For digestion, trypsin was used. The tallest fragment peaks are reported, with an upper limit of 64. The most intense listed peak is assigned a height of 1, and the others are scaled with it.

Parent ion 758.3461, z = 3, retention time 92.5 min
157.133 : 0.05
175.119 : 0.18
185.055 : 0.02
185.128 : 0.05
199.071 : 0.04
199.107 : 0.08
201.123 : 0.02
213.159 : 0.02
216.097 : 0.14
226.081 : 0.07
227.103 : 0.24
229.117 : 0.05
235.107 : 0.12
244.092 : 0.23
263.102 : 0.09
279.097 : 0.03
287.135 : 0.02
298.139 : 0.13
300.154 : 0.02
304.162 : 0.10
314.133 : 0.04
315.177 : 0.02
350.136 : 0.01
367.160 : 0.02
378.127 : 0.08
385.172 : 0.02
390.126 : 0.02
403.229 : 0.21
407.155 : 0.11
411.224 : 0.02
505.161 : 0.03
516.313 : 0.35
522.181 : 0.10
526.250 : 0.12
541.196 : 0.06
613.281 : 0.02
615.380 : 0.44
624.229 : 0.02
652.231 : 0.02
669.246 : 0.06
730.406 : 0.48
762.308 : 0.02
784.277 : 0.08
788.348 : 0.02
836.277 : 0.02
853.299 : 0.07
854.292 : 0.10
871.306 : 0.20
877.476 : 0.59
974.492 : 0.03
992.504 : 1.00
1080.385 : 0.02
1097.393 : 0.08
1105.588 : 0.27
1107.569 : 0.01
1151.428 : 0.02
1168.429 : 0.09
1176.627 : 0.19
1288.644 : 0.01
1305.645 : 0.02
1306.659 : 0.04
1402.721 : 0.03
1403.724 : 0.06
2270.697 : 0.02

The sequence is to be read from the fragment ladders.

The precursor sits at m/z 758.3461 with charge 3+, so the neutral mass is 2272.016 Da.

Stepping through the y ions from the C-terminus, beginning from water plus a proton (19.018):
y1 175.119: +156.101 = R
y2 304.162: +129.043 = E
y3 403.229: +99.067 = V
y4 516.313: +113.084 = L/I
y5 615.380: +99.067 = V
y6 730.406: +115.026 = D
y7 877.476: +147.070 = F
y8 992.504: +115.028 = D
y9 1105.588: +113.084 = L/I
y10 1176.627: +71.039 = A
y12 1402.721: +226.094 = possibly E + P (order not shown)
Delta (MH+ - last y): 870.30 = a stretch of undetermined residues

The b ladder begins at 1.007 (a proton) and is read from the N-terminus:
b2 244.092: +243.085 = possibly D + Q, or E + N, or G + W (order not shown)
b3 407.155: +163.063 = Y
b4 522.181: +115.026 = D
b5 669.246: +147.065 = F
b6 784.277: +115.031 = D
b7 871.306: +87.029 = S
b9 1097.393: +226.087 = possibly E + P (order not shown)
b10 1168.429: +71.036 = A

Together the steps give [243.085 Da]YDFDS[226.087 Da]ALDFDVLVER, with each open stretch written as its mass. Each L may be isoleucine.

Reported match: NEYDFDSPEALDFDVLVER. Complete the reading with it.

Gap 243.085 -> NE (243.086)
Gap 226.087 -> PE (226.095)
The peptide's calculated mass is 2272.017 Da.

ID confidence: 99%
Labelled peaks:
| m/z | ion |
|---|---|
| 992.504 | y8 |
| 877.476 | y7 |
| 730.406 | y6 |
| 615.380 | y5 |
| 516.313 | y4 |
| 1105.588 | y9 |
| 227.103 | int PE |
| 244.092 | b2 |
| 403.229 | y3 |
| 871.306 | b7 |
| 1176.627 | y10 |
| 175.119 | y1 |
| 216.097 | a2 |
| 298.139 | int PEA |
| 526.250 | int PEALD |
| 235.107 | int DF-CO |
| 407.155 | b3 |
| 304.162 | y2 |
| 522.181 | b4 |
| 854.292 | b7-NH3 |
| 263.102 | int DF |
| 1168.429 | b10 |
| 784.277 | b6 |
| 378.127 | int DFD |
| 1097.393 | b9 |
| 199.107 | int PE-CO |
| 853.299 | b7-H2O |
| 226.081 | b2-H2O |
| 669.246 | b5 |
| 229.117 | int LD |
| 157.133 | int AL-CO |
| 185.128 | int AL |
| 314.133 | int SPE |
| 1402.721 | y12 |
| 974.492 | y8-H2O |
| 279.097 | int YD |
| 505.161 | b4-NH3 |
| 385.172 | int SPEA |
| 1080.385 | b9-NH3 |
| 300.154 | int ALD |
| 390.126 | b3-NH3 |
| 201.123 | int LD-CO |
| 411.224 | int PEAL |
| 213.159 | int VL |
| 652.231 | b5-NH3 |
| 287.135 | y2-NH3 |
| 1151.428 | b10-NH3 |
| 1288.644 | y11-NH3 |
| 350.136 | int FDS |